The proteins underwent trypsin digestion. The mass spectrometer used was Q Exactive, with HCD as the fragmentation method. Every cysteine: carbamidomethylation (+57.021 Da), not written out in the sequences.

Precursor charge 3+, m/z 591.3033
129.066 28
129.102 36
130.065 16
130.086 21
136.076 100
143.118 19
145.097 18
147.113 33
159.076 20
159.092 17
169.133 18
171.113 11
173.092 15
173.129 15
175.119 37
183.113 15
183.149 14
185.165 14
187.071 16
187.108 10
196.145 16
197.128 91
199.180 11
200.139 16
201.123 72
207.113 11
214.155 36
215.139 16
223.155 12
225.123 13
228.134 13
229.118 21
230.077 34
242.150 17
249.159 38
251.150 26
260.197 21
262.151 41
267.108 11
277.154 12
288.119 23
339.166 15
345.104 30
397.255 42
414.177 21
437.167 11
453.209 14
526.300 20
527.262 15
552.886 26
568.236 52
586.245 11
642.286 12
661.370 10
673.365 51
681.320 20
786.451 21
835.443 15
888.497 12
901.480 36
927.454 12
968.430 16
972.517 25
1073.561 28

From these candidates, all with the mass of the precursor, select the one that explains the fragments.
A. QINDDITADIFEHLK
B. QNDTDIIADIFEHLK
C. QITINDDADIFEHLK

QINDDITADIFEHLK, choice A.

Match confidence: firm, 99%
Peak identities:
568.236  b5-H2O
673.365  y5
397.255  y3
129.102  y1-H2O
901.480  y7
214.155  a2
147.113  y1
345.104  internal NDD
1073.561  y9
972.517  y8
288.119  internal TAD
786.451  y6
260.197  y2
130.086  y1-NH3
414.177  internal FEH
681.320  b6-H2O
526.300  y4
242.150  b2
968.430  b9-H2O
527.262  internal IFEH
339.166  b3-NH3
453.209  b4-H2O
225.123  b2-NH3
586.245  b5